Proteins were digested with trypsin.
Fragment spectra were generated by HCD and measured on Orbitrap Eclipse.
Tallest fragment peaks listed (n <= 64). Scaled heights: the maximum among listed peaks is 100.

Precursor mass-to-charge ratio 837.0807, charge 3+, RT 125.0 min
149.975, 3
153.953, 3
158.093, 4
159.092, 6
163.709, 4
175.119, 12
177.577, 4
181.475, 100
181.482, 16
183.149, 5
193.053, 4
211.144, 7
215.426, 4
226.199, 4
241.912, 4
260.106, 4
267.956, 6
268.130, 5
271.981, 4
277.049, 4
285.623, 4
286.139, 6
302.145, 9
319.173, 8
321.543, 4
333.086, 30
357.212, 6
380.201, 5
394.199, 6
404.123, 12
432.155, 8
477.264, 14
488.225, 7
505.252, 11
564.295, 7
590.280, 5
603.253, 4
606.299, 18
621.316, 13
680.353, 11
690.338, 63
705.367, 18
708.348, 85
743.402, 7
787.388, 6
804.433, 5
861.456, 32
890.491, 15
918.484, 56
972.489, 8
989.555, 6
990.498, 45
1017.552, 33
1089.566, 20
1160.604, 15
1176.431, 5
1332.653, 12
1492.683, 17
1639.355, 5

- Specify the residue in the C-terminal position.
  Arginine, i.e. R.

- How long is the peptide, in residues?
  Length: 22 residues.

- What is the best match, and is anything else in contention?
  [TMTpro]-GDSGSPLVC[Carbamidomethyl]GDAVEGVVTWGSR
Assignment confidence: 99%
Not ruled out: none

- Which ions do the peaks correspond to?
  175.119 -> y1, 319.173 -> y3, 505.252 -> y4, 606.299 -> y5, 705.367 -> y6, 804.433 -> y7, 861.456 -> y8, 990.498 -> y9, 1089.566 -> y10, 1160.604 -> y11, 1332.653 -> y13, 1492.683 -> y14, 477.264 -> b2, 564.295 -> b3, 621.316 -> b4, 708.348 -> b5, 918.484 -> b7, 1017.552 -> b8, 158.093 -> y1-NH3, 302.145 -> y3-NH3, 488.225 -> y4-NH3, 972.489 -> y9-H2O, 690.338 -> b5-H2O, 787.388 -> b6-H2O, 680.353 -> a5, 890.491 -> a7, 989.555 -> a8, 183.149 -> int. PL-CO, 211.144 -> int. PL, 260.106 -> int. VC[Carbamidomethyl], 286.139 -> int. DAV, 333.086 -> int. C[Carbamidomethyl]GD, 357.212 -> int. GVVT, 404.123 -> int. C[Carbamidomethyl]GDA, 432.155 -> int. VC[Carbamidomethyl]GD, 159.092 -> W immonium